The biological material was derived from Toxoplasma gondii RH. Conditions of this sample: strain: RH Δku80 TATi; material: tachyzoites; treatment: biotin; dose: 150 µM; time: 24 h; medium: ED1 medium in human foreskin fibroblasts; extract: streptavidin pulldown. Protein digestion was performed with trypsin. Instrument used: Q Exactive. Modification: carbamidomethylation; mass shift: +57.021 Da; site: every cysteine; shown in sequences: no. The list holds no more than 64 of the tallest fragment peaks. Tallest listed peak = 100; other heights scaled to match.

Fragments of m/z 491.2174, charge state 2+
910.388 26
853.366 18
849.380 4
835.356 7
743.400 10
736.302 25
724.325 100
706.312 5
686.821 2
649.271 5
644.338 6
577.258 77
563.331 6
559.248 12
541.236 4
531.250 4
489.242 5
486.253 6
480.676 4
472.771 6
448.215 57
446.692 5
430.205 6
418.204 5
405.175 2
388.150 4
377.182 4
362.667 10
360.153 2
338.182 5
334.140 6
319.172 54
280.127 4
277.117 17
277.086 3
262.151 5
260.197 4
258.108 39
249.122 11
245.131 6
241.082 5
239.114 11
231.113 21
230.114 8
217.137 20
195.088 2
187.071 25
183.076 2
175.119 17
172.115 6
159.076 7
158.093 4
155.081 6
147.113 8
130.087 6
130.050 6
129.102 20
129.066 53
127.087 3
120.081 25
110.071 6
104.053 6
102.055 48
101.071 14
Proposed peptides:
- AGEFEEGSR, 99%
Elemental formula: C40H60N12O17; Calculated mass: 980.4199 Da; Intensity explained: 73%; Bonds covered: 8 of 8; From protein: glutamine--tRNA ligase (BN1205_007070, B6KTZ0); Location: 409-417; Species: Toxoplasma gondii; Stretches of unproven order: none
Interpreted peaks: {"724.325": "y6", "577.258": "y5", "448.215": "y4", "319.172": "y3", "129.066": "b2", "102.055": "imm. E", "258.108": "b3", "910.388": "y8", "187.071": "internal GE", "120.081": "imm. F", "853.366": "y7", "175.119": "y1", "277.117": "internal EF", "101.071": "a2", "559.248": "y5-H2O", "249.122": "internal EF-CO", "362.667": "y6++", "230.114": "a3", "835.356": "y7-H2O", "159.076": "internal GE-CO", "430.205": "y4-H2O", "334.140": "internal GEF", "262.151": "y2", "446.692": "y8-H2O++", "706.312": "y6-H2O", "377.182": "a4", "280.127": "y5-H2O++", "158.093": "y1-NH3", "405.175": "b4"}